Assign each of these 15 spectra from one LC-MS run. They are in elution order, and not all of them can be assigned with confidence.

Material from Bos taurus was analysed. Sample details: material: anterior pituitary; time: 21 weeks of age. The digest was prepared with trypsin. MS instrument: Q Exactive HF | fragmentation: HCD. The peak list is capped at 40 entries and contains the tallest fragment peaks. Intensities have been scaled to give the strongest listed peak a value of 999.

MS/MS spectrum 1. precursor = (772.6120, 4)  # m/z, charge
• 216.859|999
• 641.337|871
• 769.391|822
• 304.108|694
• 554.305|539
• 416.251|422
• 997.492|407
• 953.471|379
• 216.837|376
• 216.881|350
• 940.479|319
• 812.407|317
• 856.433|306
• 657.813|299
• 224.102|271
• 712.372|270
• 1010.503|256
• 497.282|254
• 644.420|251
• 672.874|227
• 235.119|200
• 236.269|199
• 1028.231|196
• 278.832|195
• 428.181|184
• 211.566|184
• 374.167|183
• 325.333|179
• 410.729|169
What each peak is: [(497.282, "y5"), (554.305, "y6 +G"), (641.337, "y7 +S"), (712.372, "y8 +A"), (769.391, "y9 +G"), (856.433, "y10 +S"), (953.471, "y11 +P"), (1010.503, "y12 +G"), (812.407, "b8"), (940.479, "b9 +Q"), (997.492, "b10 +G")]
Peptide: GHRGFSGLQGP[Oxidation]P[Oxidation]GP[Oxidation]P[Oxidation]GSP[Oxidation]GEQGPSGASGPAGPR, unlikely, 35%

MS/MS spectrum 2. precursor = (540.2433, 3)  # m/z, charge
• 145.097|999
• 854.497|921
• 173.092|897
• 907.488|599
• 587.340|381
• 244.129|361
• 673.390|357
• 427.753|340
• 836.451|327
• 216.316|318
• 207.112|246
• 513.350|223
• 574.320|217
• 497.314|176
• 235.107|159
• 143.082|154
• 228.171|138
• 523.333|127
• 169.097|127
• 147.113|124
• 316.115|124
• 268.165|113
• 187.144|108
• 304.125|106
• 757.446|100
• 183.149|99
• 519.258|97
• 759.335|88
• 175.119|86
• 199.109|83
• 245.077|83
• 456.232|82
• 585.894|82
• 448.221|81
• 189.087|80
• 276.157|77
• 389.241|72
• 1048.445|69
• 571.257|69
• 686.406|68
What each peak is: [(175.119, "y1 +R"), (456.232, "y4 +GSH"), (571.257, "y5 +N[Deamidated]"), (759.335, "y7 +TS"), (143.082, "b2 +AA"), (1048.445, "b11")]
Peptide: AADEALSAMTSN[Deamidated]GSHR, likely, 70%

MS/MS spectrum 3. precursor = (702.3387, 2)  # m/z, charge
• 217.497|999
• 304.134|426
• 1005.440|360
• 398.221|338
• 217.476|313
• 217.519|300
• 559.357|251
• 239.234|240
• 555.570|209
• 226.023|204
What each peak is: [(1005.440, "y9"), (398.221, "b3 +FLH")]
Peptide: FLHPEATEAMEK selected as M+1, possible, 60%

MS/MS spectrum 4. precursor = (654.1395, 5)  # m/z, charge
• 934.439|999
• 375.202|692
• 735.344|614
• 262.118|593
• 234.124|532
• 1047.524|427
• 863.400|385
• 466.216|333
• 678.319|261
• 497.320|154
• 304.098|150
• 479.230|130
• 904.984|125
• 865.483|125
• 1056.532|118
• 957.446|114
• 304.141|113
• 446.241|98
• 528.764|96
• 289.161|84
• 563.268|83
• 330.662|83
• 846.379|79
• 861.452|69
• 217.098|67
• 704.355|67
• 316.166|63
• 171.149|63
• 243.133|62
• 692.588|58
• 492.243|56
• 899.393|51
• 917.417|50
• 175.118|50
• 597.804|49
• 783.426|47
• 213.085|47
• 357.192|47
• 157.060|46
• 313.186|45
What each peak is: [(497.320, "y4"), (783.426, "y13^2"), (861.452, "y15^2 +GV"), (904.984, "y16^2 +S"), (704.355, "y20^3"), (466.216, "b4"), (563.268, "b5 +P"), (330.662, "b6^2 +P"), (957.446, "b9 +PAE"), (479.230, "b9^2"), (1056.532, "b10 +V"), (528.764, "b10^2"), (1047.524, "y20-NH3^2"), (597.804, "b12-H2O^2"), (492.243, "internal PPPAE")]
Peptide: HRGDPPPAEVVGSSASGVQADREELVQPRPK selected as M+1, probable, 90%
Bond coverage: 10 of 30
From protein: LIM domain and actin binding 1 (LIMA1, A0A3Q1MSV9)
Location: 99-129

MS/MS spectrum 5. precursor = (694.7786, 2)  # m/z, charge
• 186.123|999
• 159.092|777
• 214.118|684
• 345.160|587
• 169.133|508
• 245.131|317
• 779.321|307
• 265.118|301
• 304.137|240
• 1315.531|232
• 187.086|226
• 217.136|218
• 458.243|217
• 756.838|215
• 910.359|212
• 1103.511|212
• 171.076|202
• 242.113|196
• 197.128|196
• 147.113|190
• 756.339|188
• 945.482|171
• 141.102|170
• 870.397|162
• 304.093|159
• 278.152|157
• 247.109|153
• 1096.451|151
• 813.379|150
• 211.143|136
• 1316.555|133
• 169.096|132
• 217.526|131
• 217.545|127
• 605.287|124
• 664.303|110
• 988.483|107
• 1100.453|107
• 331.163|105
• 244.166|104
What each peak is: [(147.113, "y1 +K"), (278.152, "y2 +M"), (664.303, "y6"), (779.321, "y7 +D"), (910.359, "y8 +M"), (1096.451, "y9 +W"), (265.118, "a2"), (159.092, "Imm-W")]
Peptide: EYWMDAEGEMK, probable, 90%
Bond coverage: 6 of 10
From protein: Activated RNA polymerase II transcriptional coactivator p15 (SUB1, A0A3Q1MMQ9)
Location: 127-137

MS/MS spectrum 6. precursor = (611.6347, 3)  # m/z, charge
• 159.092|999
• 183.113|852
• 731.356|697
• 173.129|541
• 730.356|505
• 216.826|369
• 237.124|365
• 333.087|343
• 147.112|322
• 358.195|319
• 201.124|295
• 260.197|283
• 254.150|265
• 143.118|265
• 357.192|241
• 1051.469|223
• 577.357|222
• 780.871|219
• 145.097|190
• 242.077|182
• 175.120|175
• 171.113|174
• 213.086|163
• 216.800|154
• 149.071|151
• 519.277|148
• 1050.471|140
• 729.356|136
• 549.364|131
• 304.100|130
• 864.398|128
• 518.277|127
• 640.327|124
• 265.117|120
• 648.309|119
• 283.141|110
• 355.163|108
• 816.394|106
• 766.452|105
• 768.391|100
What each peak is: [(147.112, "y1 +K"), (260.197, "y2 +L"), (766.452, "y6"), (780.871, "y13^2"), (816.394, "y14^2 +A"), (201.124, "b2 +VT"), (183.113, "b2-H2O"), (254.150, "b3-H2O"), (173.129, "a2")]
Peptide: VTAPDSDDHQVMYILK selected as M+1, probable, 85%
Bond coverage: 5 of 15
From protein: Fraser extracellular matrix complex subunit 1 (FRAS1, F1N740)
Location: 2102-2117

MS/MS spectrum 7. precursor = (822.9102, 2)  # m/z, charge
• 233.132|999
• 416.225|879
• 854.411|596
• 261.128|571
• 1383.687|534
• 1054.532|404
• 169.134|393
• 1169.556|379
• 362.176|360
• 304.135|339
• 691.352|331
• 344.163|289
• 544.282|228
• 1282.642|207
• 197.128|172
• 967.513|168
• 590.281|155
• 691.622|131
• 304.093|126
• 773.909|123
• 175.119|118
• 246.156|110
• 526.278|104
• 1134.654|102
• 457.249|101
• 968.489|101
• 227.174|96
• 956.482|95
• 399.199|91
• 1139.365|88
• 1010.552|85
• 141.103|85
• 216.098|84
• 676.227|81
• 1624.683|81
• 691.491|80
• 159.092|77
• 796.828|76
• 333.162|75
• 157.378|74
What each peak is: [(175.119, "y1 +R"), (416.225, "y4 +PGS"), (544.282, "y5 +Q"), (691.352, "y6 +F"), (854.411, "y7 +Y"), (1054.532, "y9 +SI"), (1169.556, "y10 +D"), (1282.642, "y11 +L"), (1383.687, "y12 +T"), (261.128, "b2 +M[Oxidation]I"), (362.176, "b3 +T"), (590.281, "b5 +LD"), (399.199, "y4-NH3"), (526.278, "y5-H2O"), (197.128, "b2-CH4SO"), (344.163, "b3-H2O"), (457.249, "b4-H2O"), (233.132, "a2")]
Peptide: M[Oxidation]ITLDSIYFQPGSR selected as M+1, confident, 99%
Bond coverage: 9 of 13
From protein: FRAS1-related extracellular matrix protein 2 (FREM2, F1MFH3)
Location: 2464-2477

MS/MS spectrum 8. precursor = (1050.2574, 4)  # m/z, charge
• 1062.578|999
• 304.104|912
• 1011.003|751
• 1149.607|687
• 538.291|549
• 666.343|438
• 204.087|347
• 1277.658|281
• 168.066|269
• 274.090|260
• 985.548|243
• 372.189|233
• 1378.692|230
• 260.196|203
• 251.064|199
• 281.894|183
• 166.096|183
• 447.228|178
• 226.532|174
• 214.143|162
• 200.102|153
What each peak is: [(260.196, "y2 +LK"), (538.291, "y4 +YD"), (666.343, "y5 +Q"), (1062.578, "y9"), (1149.607, "y10 +S"), (1277.658, "y11 +Q"), (372.189, "b4"), (200.102, "internal AQ")]
Peptide: TAQALAQLAAQHSQSGTTTTSSWDMGSTTQSPSLVQYDLK selected as M+1, possible, 60%

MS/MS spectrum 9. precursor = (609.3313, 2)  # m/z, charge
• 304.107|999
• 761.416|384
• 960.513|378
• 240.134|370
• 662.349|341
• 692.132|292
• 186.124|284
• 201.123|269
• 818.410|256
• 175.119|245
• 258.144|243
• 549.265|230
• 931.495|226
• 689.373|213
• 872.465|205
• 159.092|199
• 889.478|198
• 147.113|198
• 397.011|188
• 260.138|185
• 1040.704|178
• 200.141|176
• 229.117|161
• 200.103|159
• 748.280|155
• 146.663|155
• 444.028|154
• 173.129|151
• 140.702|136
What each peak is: [(147.113, "y1 +K"), (549.265, "y4 +C[Carbamidomethyl]EL"), (662.349, "y5 +L"), (761.416, "y6 +V"), (889.478, "y7 +Q"), (960.513, "y8 +A"), (258.144, "b3 +GSL"), (872.465, "y7-NH3"), (240.134, "b3-H2O")]
Peptide: GSLAQVLC[Carbamidomethyl]ELK, confident, 99%
Bond coverage: 6 of 10
From protein: Epoxide hydrolase 2 (EPHX2, F6QS88)
Location: 160-170

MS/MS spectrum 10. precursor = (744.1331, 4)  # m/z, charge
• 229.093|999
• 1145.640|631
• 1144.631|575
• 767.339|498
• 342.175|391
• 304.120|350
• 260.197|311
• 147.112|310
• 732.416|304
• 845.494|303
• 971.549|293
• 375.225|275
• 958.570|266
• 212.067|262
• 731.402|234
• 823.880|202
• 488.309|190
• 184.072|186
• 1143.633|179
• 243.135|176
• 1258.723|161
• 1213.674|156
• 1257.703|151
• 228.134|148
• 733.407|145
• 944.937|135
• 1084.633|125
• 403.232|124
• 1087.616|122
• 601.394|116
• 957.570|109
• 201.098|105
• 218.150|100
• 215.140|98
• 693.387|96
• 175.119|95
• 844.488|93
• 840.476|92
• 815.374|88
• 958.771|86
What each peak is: [(147.112, "y1 +K"), (260.197, "y2 +L"), (375.225, "y3 +D"), (488.309, "y4 +L"), (601.394, "y5 +L"), (971.549, "y8 +NQQ"), (1084.633, "y9 +L"), (1213.674, "y10 +E"), (767.339, "b15^2"), (823.880, "b16^2 +I"), (944.937, "b18^2 +LE"), (840.476, "y7-NH3"), (815.374, "b16-NH3^2")]
Peptide: NPPSARN[Deamidated]GGHETDAQILELNQQLLDLK selected as M+1, likely, 75% or N[Deamidated]PPSARNGGHETDAQILELNQQLLDLK selected as M+1, unlikely, 10%
From protein: Microtubule-associated protein RP/EB family member 3 (MAPRE3, A0AAF6DLX7)
Location: 203-229

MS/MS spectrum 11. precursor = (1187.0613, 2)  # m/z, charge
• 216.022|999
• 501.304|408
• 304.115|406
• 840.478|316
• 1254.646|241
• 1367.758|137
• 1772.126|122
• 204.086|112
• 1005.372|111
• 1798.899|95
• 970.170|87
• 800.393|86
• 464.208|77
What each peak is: [(501.304, "y5"), (840.478, "y8 +PLE"), (1254.646, "y12"), (1367.758, "y13 +L"), (1005.372, "b10")]
Peptide: MGDEGGESELLGEDLPLEPSVAK selected as M+1, possible, 60%

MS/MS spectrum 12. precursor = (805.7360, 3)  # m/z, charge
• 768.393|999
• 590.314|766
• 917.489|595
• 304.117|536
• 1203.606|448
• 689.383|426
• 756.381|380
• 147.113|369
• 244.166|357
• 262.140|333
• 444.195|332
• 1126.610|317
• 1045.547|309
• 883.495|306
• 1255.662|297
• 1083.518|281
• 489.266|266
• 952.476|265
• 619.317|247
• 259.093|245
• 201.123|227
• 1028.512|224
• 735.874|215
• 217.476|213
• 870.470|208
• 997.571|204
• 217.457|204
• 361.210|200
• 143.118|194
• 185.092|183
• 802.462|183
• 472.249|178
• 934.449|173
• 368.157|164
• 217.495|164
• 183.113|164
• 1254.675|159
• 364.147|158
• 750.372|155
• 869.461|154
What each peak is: [(147.113, "y1 +K"), (262.140, "y2 +D"), (361.210, "y3 +V"), (489.266, "y4 +Q"), (590.314, "y5 +T"), (689.383, "y6 +V"), (802.462, "y7 +L"), (917.489, "y8 +D"), (1045.547, "y9 +Q"), (768.393, "b6"), (952.476, "b8 +PS"), (1083.518, "b9 +M"), (183.113, "internal VT-H2O"), (185.092, "internal PS"), (201.123, "internal VT")]
Peptide: KYSEFLPSMQSAQDLVTQVDK selected as M+1, confident, 99%
Bond coverage: 12 of 20
From protein: Centromere/kinetochore protein zw10 homolog (ZW10, A0AAF6DLP6)
Location: 45-65

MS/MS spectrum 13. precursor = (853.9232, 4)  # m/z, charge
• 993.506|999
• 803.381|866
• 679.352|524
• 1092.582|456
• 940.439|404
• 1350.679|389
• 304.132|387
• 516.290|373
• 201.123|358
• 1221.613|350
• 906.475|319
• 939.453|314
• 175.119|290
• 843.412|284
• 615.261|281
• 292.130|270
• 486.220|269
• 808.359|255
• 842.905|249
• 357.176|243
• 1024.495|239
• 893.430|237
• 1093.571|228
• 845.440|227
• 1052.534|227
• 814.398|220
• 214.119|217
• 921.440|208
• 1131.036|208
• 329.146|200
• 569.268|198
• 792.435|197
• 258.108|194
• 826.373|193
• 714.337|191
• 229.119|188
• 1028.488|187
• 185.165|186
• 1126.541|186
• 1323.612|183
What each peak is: [(175.119, "y1 +R"), (569.268, "y5"), (803.381, "y7 +PH"), (940.439, "y8 +H"), (1126.541, "y10 +SV"), (814.398, "y14^2"), (842.905, "y15^2 +G"), (893.430, "y16^2 +T"), (1024.495, "y18^2 +DF"), (1131.036, "y21^2 +GGV"), (292.130, "b2 +YQ"), (826.373, "b8"), (939.453, "b9 +L"), (1052.534, "b10 +I"), (808.359, "b8-H2O"), (921.440, "b9-H2O"), (214.119, "internal VGG"), (329.146, "internal GGVD"), (843.412, "y15^2+i")]
Peptide: YQGYVGASLIVGGVDFTGPQLYSVHPHGSYSR selected as M+1, probable, 90%
Bond coverage: 14 of 31

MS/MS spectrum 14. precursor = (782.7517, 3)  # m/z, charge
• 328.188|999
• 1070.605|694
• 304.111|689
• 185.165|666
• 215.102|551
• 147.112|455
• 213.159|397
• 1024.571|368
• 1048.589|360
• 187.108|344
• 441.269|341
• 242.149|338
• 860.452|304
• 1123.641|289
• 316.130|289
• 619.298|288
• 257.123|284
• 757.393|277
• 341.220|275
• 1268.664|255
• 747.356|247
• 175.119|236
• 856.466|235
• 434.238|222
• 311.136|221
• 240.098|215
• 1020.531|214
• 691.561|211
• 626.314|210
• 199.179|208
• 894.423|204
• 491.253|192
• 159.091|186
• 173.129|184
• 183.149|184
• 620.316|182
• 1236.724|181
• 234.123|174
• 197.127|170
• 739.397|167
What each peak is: [(147.112, "y1 +K"), (434.238, "y3 +TW"), (757.393, "y6 +HSV"), (856.466, "y7 +V"), (1268.664, "y11"), (213.159, "b2 +VL"), (341.220, "b3 +Q"), (739.397, "y6-H2O"), (185.165, "a2"), (159.091, "Imm-W")]
Peptide: VLQQAFNYLNQGIVHSVTWK selected as M+1, probable, 90%
Bond coverage: 7 of 19
From protein: Importin 8 (IPO8, E1B8Q9)
Location: 322-341

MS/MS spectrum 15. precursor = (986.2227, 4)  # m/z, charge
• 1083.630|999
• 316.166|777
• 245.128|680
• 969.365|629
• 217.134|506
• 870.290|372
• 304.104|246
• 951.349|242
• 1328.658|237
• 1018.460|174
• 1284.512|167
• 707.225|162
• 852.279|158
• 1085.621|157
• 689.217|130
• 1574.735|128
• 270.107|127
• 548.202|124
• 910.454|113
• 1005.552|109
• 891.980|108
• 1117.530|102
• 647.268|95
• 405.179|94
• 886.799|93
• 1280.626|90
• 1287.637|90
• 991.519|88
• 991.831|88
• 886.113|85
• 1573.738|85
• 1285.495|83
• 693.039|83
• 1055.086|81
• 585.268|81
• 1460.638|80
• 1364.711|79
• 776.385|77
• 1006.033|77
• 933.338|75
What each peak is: [(1083.630, "y10"), (891.980, "y17^2"), (1005.552, "y19^2 +NI"), (1055.086, "y20^2 +V"), (1328.658, "y25^2"), (886.113, "y25^3"), (707.225, "b7"), (870.290, "b8 +Y"), (969.365, "b9 +V"), (1284.512, "b12 +PFA"), (689.217, "b7-H2O"), (852.279, "b8-H2O"), (951.349, "b9-H2O"), (217.134, "internal PF-CO"), (245.128, "internal PF"), (270.107, "internal PGD"), (316.166, "internal PFA"), (585.268, "internal PFAPGD"), (647.268, "internal PGDYDV")]
Peptide: DGSC[Carbamidomethyl]SAEYVPFAPGDYDVNITYGGAHIPGSPFRVPVK selected as M+2, possible, 60%